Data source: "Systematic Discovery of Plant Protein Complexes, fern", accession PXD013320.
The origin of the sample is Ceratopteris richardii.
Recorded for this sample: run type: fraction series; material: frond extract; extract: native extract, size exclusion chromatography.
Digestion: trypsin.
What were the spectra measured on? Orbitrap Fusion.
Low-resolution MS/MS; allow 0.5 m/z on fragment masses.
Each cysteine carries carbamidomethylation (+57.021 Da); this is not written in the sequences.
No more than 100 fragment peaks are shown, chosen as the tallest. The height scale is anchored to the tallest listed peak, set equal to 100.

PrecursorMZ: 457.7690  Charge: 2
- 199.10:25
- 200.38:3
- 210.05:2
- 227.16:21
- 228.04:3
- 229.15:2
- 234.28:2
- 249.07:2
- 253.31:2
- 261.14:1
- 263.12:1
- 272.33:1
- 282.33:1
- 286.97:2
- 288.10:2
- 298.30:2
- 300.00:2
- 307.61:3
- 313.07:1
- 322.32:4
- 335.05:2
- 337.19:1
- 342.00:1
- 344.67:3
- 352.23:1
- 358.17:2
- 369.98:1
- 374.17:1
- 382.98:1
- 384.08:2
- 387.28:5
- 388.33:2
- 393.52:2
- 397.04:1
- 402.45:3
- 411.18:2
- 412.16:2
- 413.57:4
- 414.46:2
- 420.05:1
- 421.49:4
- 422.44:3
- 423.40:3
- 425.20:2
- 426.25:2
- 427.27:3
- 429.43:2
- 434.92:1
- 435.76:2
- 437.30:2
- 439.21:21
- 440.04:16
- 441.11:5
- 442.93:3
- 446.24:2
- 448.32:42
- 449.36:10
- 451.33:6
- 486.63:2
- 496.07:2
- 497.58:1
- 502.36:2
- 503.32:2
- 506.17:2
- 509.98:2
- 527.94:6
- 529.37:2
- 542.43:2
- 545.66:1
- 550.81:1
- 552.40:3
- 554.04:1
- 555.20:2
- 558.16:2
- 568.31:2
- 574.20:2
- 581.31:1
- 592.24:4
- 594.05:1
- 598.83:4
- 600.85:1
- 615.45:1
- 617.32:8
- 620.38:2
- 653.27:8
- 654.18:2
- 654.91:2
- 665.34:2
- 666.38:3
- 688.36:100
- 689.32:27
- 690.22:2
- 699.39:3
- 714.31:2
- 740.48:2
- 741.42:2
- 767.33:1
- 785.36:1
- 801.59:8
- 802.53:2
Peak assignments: 199.10 -> a2+; 227.16 -> b2+; 387.28 -> y3+; 448.32 -> p-H2O++; 617.32 -> y5+; 688.36 -> y6+; 689.32 -> y6+ isotope; 740.48 -> b7+
First choice: LLADDVLR [0.99]
Elemental formula: C40H71N11O13
Calculated monoisotopic mass: 913.5233 Da
Mass error: +0.2 ppm
Cleavages seen: 4 of 7
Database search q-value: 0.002
Precursor neutral mass: 913.523 Da
Cleavage: one end was not made by the enzyme
Residues the ladder does not order: V6-L7